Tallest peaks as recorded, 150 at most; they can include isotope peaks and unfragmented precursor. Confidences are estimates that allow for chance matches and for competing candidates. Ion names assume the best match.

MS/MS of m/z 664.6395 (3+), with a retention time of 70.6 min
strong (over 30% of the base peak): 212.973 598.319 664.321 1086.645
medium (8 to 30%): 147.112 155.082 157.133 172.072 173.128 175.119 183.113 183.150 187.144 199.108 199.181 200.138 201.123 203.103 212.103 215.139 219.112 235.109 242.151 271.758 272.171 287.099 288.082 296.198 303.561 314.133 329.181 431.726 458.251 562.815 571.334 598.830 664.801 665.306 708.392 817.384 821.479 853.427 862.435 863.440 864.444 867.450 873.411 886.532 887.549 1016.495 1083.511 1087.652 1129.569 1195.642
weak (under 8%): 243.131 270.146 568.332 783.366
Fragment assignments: 175.119 is y(1) | 272.171 is y(2) | 458.251 is y(3) | 571.334 is y(4) | 708.392 is y(5) | 821.479 is y(6) | 1195.642 is y(9) | 598.319 is y(9) 2+ | 172.072 is b(2) | 287.099 is b(3)
Match: NGDYAM(ox)EPNYLHIWPR (0.99)
Chemical formula: C90H126N24O26S; Precursor mass error: -1.5 ppm; Share of listed intensity explained: 21%; Neutral mass: 1990.897 Da; Order not fixed by the main ion series: N1-G2, Y4-E7, P8-Y10

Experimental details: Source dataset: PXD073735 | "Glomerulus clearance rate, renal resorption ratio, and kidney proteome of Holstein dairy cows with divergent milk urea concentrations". organism=Bos taurus. Conditions of this sample: strain: German Holstein; material: kidney cortex and medulla; medium: total mixed ration, 15% crude protein. Peptides were generated by digestion with trypsin. Mass spectrometer: Q Exactive HF.